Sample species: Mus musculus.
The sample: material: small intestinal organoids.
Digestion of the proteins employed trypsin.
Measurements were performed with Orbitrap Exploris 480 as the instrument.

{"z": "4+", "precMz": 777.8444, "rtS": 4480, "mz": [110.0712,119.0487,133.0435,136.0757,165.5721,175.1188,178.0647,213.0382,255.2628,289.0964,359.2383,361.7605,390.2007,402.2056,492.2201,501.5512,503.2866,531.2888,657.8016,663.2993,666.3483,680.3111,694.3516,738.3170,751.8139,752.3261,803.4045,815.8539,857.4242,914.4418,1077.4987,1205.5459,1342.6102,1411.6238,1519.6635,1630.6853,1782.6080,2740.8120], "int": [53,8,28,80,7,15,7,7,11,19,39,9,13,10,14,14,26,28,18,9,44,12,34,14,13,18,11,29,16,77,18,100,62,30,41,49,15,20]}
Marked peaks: y1 +R = 175.1188 | y3 +AL = 359.2383 | y5 +GD = 531.2888 | y6 +Y = 694.3516 | y7 +Y = 857.4242 | y8 +G = 914.4418 | y9 +Y = 1077.4987 | b1 +[TMT6plex]-C[Carbamidomethyl] = 390.2007 | b2 +L = 503.2866 | b3 +Y = 666.3483 | b4 +H = 803.4045 | b4++ = 402.2056 | b8 = 1205.5459 | b9 +H = 1342.6102 | b10++ +C[Carbamidomethyl] = 751.8139 | b10+++ = 501.5512 | b11 +Q = 1630.6853 | b11++ = 815.8539 | int(C[Carbamidomethyl]Q) = 289.0964 | immonium H = 110.0712 | immonium C(cam) = 133.0435 | immonium Y = 136.0757
Rank 1: [TMT6plex]-C[Carbamidomethyl]LYHTEGDHC[Carbamidomethyl]QLC[Carbamidomethyl]QYGYYGDALR
Reliability: very high
Precursor mass error: -1.4 ppm
Backbone bonds with an ion: 15 of 22
Taxon: Mus musculus
Observed mass: 3107.348 Da
Order not shown by the fragments: T5-D8, L12-Q14, G19-D20, A21-L22